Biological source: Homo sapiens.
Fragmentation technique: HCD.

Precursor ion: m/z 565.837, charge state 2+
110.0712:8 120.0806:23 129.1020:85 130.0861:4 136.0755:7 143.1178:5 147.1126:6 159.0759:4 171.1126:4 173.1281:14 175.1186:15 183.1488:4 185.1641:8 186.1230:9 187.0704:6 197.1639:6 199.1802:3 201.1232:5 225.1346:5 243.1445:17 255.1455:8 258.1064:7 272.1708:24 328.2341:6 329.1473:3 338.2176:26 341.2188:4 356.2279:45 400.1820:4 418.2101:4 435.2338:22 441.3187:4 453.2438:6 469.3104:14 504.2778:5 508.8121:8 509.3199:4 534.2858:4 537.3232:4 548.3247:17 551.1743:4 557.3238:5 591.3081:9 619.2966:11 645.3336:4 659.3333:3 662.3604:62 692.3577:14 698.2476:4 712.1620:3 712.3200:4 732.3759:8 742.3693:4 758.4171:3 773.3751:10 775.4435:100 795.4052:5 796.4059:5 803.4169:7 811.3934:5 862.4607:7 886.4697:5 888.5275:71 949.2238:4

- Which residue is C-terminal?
  R (arginine).

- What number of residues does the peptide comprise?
  The peptide has 9 residues.

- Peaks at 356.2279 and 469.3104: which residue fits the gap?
  A difference of 113.0825 is observed; it matches leucine or isoleucine (L/I), residue mass 113.0841.

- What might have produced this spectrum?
  #1 [+43.0058]-AKLLNLYPR, probability 99%

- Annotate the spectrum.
  y6 775.4435, y7 888.5275, y5 662.3604, b3 356.2279, b3-18 338.2176, y2 272.1708, y3 435.2338, b2 243.1445, y1 175.1186, b4 469.3104, y8^2+ 508.8121, y2-17 255.1455, imm. Y 136.0755, a3 328.2341, precursor-17^2+ 557.3238, b2-18 225.1346, internal LNLY 504.2778, y5-17 645.3336, internal LLN 341.2188, a4 441.3187, y3-17 418.2101, y6-17 758.4171

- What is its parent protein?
  Dihydropyrimidinase-related protein 5 (DPYSL5, Q9BPU6), residues 382 to 390.